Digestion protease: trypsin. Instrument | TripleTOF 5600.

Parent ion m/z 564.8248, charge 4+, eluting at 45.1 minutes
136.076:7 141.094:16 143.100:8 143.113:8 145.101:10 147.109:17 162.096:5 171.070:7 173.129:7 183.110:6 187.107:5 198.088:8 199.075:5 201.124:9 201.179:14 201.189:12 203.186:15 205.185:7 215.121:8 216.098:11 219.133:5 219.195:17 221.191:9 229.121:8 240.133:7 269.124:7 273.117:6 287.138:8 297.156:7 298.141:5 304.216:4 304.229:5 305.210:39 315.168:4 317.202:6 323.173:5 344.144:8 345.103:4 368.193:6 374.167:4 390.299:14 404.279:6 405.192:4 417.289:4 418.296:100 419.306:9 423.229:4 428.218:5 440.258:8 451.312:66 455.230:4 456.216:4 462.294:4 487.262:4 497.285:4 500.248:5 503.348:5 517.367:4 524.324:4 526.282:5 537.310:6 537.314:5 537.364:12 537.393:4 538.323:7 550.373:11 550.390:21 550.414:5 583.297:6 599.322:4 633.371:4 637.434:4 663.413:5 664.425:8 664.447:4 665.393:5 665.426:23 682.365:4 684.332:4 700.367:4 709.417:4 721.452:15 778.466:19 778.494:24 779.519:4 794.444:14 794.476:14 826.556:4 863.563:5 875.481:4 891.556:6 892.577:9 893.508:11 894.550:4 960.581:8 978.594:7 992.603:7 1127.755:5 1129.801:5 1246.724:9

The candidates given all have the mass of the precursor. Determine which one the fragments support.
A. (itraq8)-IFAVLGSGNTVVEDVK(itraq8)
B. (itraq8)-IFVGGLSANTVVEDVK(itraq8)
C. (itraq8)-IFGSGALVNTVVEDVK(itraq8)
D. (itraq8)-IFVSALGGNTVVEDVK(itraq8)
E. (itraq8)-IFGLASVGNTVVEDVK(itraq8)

B fits best. Matched b and y ion counts: 7 for A, 12 for B, 8 for C, 8 for D and 7 for E.

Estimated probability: 0.99
Assigned peaks:
273.117  internal SAN
305.210  whole tag
344.144  internal VED
374.167  internal SANT
390.299  a1+
418.296  b1+
451.312  y1+
537.364  a2+
538.323  y7-H2O++
550.390  y2+
664.425  b3+
665.426  y3+
721.452  b4+
778.466  b5+
794.444  y4+
863.563  a6+
891.556  b6+
893.508  y5+
960.581  b7-H2O+
978.594  b7+
992.603  y6+
1246.724  b10-H2O+